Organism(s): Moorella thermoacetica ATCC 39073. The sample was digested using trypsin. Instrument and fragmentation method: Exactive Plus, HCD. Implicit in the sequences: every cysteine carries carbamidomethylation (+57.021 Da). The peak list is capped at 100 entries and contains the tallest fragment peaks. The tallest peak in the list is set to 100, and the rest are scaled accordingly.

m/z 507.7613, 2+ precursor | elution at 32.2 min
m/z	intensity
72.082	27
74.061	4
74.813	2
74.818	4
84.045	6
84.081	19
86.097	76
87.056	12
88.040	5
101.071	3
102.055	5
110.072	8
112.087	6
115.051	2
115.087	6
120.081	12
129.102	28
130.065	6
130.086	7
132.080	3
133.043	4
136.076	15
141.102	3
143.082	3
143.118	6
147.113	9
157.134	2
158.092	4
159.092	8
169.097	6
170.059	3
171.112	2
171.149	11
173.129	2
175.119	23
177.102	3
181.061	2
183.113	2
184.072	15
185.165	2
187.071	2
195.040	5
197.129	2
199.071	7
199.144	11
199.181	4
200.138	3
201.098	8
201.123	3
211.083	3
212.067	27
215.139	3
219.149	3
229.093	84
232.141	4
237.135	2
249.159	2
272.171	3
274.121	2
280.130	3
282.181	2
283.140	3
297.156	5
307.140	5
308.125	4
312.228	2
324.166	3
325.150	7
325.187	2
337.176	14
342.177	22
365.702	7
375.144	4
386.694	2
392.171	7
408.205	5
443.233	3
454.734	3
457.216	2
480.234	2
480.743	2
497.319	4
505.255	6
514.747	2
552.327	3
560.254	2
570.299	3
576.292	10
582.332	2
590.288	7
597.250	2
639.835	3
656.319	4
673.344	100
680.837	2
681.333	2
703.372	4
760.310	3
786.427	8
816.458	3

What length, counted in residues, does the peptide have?
9 residues in total.

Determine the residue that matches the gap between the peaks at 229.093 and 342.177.
The residue matching the gap of 113.084 is leucine or isoleucine (L/I), residue mass 113.084.

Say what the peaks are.
86.097: Imm-L/I; 87.056: a1; 112.087: Imm-R-NH3; 133.043: Imm-C(cam); 141.102: PA-CO internal; 158.092: y1-NH3; 169.097: PA internal; 175.119: y1; 201.098: a2; 211.083: b2-H2O; 212.067: b2-NH3; 229.093: b2; 232.141: y2; 274.121: IC internal; 282.181: LPA internal; 324.166: b3-H2O; 325.150: b3-NH3; 325.187: NLP internal; 337.176: y6 2+; 342.177: b3; 375.144: y3-NH3; 392.171: y3; 505.255: y4; 576.292: y5; 656.319: y6-NH3; 673.344: y6; 786.427: y7

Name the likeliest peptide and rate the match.
1. NNLPAICGR (confidence 99%)

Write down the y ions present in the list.
y1, y2, y3, y4, y5, y6 and y7.

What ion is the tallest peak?
The peak at m/z 673.344 is assigned to y6, which represents the last 6 residues (PAICGR), charge 1+.